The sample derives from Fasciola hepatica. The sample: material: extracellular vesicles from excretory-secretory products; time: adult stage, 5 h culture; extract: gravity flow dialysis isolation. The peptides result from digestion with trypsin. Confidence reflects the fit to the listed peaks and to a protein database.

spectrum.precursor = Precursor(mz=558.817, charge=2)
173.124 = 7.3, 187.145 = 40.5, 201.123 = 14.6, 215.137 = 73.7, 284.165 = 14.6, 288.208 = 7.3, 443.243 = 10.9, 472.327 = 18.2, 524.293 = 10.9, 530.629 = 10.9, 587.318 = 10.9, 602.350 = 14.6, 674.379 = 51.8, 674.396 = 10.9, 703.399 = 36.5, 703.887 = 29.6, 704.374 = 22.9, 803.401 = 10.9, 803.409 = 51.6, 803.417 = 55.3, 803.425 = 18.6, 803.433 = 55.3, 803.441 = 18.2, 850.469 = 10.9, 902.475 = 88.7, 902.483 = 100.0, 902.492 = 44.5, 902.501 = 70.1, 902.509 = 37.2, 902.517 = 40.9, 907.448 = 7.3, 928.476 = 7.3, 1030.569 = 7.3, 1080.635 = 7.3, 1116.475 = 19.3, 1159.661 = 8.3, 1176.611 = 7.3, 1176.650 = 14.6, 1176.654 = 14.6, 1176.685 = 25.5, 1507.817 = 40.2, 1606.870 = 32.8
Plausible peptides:
- TIVESDAIIR - almost certain, 99%
Formula: C48H85N13O17
Matched intensity: 23%
Bond coverage: 5 of 9
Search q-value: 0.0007
Order taken from the database: T1-I2, S5-D6, A7-I8, I9-R10
Matched peaks:
y2: 288.208
y4: 472.327
y6: 674.379
y7: 803.425
y8: 902.492
b2: 215.137
b4: 443.243
a2: 187.145